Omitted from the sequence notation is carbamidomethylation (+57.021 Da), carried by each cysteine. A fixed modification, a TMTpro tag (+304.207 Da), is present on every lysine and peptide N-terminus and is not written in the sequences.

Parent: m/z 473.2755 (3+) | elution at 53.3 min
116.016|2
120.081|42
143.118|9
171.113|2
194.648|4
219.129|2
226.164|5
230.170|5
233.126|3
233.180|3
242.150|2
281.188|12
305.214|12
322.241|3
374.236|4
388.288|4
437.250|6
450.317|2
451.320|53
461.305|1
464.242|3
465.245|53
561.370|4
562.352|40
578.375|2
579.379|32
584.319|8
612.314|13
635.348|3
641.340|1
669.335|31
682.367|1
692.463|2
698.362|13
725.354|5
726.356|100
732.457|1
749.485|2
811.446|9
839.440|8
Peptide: CFGGLQK
Confidence: almost certain
Modified residues: only the fixed ones
Calculated monoisotopic mass: 1416.8045 Da
Organism: Rattus norvegicus
Neutral mass: 1416.805 Da
Marked peaks:
b4: 726.356
b1: 465.245
y1: 451.320
imm(F): 120.081
y2-NH3: 562.352
y2: 579.379
b3: 669.335
b2: 612.314
a4: 698.362
cleaved tag: 305.214
internal GL-CO: 143.118
a5: 811.446
b5: 839.440
a2: 584.319
a1: 437.250
y1^2: 226.164
y2-H2O: 561.370
internal GL: 171.113
y3: 692.463
internal LQ: 242.150
y4: 749.485
y4-NH3: 732.457
a3: 641.340

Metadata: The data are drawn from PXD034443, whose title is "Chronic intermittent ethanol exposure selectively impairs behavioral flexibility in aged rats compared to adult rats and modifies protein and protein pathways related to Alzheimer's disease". Taxonomy: Rattus norvegicus. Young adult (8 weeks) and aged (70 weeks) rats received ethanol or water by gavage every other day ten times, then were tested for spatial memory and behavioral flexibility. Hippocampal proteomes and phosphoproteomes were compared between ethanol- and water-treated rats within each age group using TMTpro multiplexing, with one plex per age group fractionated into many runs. Sample details: material: hippocampus; time: young adult (8 weeks old at start); tmt mix: ethanol gavage and water gavage rats; fraction: 15. enzyme=trypsin. Analysis was carried out on Q Exactive HF.